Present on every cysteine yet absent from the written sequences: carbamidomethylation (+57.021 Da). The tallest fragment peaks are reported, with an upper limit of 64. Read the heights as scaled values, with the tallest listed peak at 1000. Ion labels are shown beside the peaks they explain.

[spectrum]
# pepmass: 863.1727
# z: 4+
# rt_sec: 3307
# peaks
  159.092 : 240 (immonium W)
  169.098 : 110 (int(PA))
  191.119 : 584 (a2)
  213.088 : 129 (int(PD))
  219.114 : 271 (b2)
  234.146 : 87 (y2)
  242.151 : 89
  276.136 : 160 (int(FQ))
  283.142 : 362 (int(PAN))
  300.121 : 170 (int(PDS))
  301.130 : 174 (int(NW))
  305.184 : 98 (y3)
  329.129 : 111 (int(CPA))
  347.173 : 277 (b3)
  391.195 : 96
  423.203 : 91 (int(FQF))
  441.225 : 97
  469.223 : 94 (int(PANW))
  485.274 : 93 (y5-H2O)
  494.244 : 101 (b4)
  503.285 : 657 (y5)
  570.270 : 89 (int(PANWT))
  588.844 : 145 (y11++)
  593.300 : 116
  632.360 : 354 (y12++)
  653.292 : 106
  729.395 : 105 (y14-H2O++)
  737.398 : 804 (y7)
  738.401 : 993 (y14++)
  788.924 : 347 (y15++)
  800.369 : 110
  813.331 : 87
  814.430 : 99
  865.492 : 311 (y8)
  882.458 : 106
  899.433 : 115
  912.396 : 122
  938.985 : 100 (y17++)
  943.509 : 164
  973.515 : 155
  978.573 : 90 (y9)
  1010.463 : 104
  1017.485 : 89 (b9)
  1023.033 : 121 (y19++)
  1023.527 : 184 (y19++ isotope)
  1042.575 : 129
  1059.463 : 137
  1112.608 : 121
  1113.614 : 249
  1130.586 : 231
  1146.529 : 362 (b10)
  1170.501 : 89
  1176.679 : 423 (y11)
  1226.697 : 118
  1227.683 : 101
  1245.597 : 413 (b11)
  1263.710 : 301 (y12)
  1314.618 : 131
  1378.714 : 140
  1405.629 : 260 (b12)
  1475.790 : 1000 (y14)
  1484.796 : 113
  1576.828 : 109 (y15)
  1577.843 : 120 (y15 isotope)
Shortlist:
1) AFQFVETHGEVCPANWTPDSPTIKPHPTASK	0.99
Monoisotopic mass: 3448.6510 Da
Bond coverage: 18 of 30
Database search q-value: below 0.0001
Source protein: Thioredoxin-dependent peroxide reductase, mitochondrial (PRDX3, A0A6J2DF45)
Measured neutral mass: 3448.662 Da
Residues whose order the peaks leave open: A1-F2, V5-G9, P13-A14, N15-W16, P18-D19, P21-T22, P25-H26, P27-T28, S30-K31

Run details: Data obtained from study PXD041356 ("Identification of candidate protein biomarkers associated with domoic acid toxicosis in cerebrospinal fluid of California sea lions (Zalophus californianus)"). The sample originates from Zalophus californianus. Digest: trypsin. Instrument for these spectra: Orbitrap Fusion Lumos.